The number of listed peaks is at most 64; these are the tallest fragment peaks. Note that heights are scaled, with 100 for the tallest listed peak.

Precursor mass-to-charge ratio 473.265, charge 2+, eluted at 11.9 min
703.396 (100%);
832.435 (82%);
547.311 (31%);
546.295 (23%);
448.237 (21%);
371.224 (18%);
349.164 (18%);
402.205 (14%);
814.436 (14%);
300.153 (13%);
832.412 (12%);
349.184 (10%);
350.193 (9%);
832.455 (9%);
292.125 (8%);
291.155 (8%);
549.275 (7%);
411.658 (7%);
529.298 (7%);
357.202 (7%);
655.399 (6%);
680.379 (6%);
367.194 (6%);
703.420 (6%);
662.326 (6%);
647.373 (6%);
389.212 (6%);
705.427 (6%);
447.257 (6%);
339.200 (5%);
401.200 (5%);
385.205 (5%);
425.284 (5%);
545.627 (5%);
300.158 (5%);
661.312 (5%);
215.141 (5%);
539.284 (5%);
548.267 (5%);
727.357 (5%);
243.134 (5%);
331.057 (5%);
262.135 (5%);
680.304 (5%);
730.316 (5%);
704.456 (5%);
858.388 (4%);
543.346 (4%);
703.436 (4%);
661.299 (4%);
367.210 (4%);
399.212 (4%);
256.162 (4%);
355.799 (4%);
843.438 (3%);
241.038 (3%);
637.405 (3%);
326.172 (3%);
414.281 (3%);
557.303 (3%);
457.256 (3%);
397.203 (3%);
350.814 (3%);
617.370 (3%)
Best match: LEGVVVSDK
Estimated confidence: very high
Mods: none
Calculated monoisotopic mass: 944.5179 Da
Matched intensity: 51%
Protein: Small ribosomal subunit protein uS17 (rpsQ, Q9A8U4)
Position in protein: 6-14
Measured neutral mass: 944.515 Da
Peaks accounted for: 215.141 a2 | 243.134 b2 | 256.162 GVV internal | 262.135 y2 | 300.153 b3 | 349.164 y3 | 385.205 EGVV internal | 401.200 VVSD internal | 448.237 y4 | 529.298 y5-H2O | 547.311 y5 | 703.396 y7 | 814.436 y8-H2O | 832.435 y8

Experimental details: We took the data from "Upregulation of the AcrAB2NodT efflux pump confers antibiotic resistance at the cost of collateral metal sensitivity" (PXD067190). Sample origin: Caulobacter vibrioides. The sample: material: whole cells (total protein fraction). The peptides result from digestion with trypsin. The experiment used timsTOF Pro as its mass spectrometer.